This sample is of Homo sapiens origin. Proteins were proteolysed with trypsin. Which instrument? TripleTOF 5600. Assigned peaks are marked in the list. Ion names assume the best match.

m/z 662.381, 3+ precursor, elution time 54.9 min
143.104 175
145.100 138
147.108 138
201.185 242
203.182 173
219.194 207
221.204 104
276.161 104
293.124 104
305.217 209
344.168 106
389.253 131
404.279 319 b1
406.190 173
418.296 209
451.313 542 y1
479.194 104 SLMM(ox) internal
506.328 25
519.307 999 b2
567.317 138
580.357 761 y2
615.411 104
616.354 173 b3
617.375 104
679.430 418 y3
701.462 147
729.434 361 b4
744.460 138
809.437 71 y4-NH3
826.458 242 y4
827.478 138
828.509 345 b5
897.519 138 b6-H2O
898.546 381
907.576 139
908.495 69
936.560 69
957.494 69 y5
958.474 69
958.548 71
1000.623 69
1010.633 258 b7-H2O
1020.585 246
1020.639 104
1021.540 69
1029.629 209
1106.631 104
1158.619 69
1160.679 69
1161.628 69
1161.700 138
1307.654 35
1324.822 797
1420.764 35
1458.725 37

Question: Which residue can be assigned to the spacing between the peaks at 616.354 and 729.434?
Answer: A gap of 113.080 fits leucine or isoleucine (L/I), residue mass 113.084.

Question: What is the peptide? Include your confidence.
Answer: (itraq8)-VDPLVSLMM(ox)VEK(itraq8) (98%)

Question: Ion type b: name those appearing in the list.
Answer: b1, b2, b3, b4 and b5.